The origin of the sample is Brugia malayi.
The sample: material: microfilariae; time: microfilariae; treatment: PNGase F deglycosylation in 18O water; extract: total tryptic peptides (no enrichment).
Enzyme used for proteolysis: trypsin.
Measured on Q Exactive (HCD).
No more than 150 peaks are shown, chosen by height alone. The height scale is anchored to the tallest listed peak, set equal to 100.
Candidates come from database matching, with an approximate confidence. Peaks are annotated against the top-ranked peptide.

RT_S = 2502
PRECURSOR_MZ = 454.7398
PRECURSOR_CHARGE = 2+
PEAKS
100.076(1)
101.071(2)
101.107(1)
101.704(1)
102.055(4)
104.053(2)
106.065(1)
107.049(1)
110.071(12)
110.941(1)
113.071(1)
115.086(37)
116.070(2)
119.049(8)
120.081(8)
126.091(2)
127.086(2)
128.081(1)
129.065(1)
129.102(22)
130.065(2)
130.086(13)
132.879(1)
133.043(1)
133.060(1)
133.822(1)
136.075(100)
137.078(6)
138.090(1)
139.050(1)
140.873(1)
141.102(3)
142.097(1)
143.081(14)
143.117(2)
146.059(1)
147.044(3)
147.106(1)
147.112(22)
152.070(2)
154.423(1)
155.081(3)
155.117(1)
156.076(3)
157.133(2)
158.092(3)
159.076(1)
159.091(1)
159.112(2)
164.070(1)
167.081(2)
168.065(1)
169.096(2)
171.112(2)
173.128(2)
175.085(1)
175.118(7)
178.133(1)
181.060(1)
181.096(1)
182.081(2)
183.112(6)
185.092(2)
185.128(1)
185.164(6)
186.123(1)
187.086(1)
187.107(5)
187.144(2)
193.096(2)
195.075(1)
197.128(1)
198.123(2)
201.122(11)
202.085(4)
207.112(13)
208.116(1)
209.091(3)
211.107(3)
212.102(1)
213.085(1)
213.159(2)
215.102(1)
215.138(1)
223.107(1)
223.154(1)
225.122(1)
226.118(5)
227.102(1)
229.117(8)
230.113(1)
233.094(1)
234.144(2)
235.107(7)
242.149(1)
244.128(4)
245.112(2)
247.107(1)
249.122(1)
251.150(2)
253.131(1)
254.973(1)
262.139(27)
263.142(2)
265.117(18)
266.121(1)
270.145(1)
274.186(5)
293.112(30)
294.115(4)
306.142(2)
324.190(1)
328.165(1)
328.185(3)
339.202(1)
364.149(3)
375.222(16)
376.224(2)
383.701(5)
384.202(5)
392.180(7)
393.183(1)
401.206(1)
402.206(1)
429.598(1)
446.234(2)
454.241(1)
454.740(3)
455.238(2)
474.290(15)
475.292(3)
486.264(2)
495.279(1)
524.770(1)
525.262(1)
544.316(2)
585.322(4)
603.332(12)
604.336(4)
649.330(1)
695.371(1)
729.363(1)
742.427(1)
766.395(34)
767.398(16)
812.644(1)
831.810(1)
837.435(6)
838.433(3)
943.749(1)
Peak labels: 147.112 (y(1) +K), 262.139 (y(2) +D), 375.222 (y(3) +L), 474.290 (y(4) +V), 603.332 (y(5) +E), 766.395 (y(6) +Y), 383.701 (y(6)^2), 837.435 (y(7) +A), 143.081 (b(2) +AA), 306.142 (b(3) +Y), 129.102 (y(1)-H2O), 130.086 (y(1)-NH3), 244.128 (y(2)-H2O), 245.112 (y(2)-NH3), 585.322 (y(5)-H2O), 115.086 (a(2)), 454.740 (p^2), 185.164 (internal-VL-CO), 201.122 (internal-EV-CO), 207.112 (internal-AY-CO), 211.107 (internal-EV-H2O), 213.159 (internal-VL), 229.117 (internal-EV), 235.107 (internal-AY), 265.117 (internal-YE-CO), 293.112 (internal-YE), 328.185 (internal-VLD), 364.149 (internal-AYE), 392.180 (internal-YEV), 101.107 (immonium K), 102.055 (immonium E), 136.075 (immonium Y), 137.078 (immonium Y iso1), 208.116 (internal-AY-CO iso1), 263.142 (y(2) iso1), 266.121 (internal-YE-CO iso1), 294.115 (internal-YE iso1), 376.224 (y(3) iso1), 384.202 (y(6)^2 iso1), 393.183 (internal-YEV iso1), 455.238 (p^2 iso1), 475.292 (y(4) iso1), 604.336 (y(5) iso1), 767.398 (y(6) iso1), 838.433 (y(7) iso1)
Peptide candidates:
  AAYEVLDK (0.99)
Theoretical neutral mass: 907.4651 Da
Precursor mass error: -0.1 ppm
Cleavages seen: 7 of 7
Precursor neutral mass: 907.465 Da
Cleavage: one end was not made by the enzyme